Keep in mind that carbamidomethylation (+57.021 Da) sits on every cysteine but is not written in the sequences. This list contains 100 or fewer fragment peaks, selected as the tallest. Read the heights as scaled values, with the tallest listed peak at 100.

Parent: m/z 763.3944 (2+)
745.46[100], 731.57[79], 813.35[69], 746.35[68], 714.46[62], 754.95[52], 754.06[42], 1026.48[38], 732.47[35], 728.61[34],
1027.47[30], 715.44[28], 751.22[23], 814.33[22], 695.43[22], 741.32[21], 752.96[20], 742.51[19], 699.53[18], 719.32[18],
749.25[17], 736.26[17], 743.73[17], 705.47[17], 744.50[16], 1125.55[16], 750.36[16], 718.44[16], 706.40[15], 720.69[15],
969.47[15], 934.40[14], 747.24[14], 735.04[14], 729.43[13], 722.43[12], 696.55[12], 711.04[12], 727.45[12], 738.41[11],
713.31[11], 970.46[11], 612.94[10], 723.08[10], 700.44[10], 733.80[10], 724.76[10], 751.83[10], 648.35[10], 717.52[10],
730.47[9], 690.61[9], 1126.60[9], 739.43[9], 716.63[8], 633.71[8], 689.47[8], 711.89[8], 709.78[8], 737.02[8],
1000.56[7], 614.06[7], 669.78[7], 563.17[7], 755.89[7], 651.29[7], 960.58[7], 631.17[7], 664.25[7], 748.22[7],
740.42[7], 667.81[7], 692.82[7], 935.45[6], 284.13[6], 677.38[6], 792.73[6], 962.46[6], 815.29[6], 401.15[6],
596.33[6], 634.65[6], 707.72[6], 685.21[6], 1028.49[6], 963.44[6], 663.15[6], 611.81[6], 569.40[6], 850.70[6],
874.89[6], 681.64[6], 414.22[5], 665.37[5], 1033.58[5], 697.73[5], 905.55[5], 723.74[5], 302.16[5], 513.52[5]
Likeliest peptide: TSIVVGGVPM(ox)HEQR
Conf.: 0.99
Elemental formula: C64H108N20O21S | Error: +1.6 ppm | Explained intensity: 21% | Cleavages seen: 6 of 13 | Source protein: RNA helicase (CHLRE_03g158750v5, A0A2K3DW82) | Position in protein: 227-240
Peak annotations: 569.40 -> y4, 813.35 -> y6, 969.47 -> y8, 1026.48 -> y9, 1125.55 -> y10, 302.16 -> b3, 401.15 -> b4, 414.22 -> y3-H2O, 284.13 -> b3-H2O, 596.33 -> b7-H2O, 695.43 -> b8-H2O, 754.06 -> precursor-H2O^2+, 696.55 -> b8-H2O iso1, 814.33 -> y6 iso1, 970.46 -> y8 iso1, 1027.47 -> y9 iso1, 1126.60 -> y10 iso1

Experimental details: Biological source: Chlamydomonas reinhardtii. The sample: run type: fraction series; material: whole cells; fraction: 50. Digestion: trypsin. Precursors were fragmented using CID. Fragment tolerance: 0.5 m/z.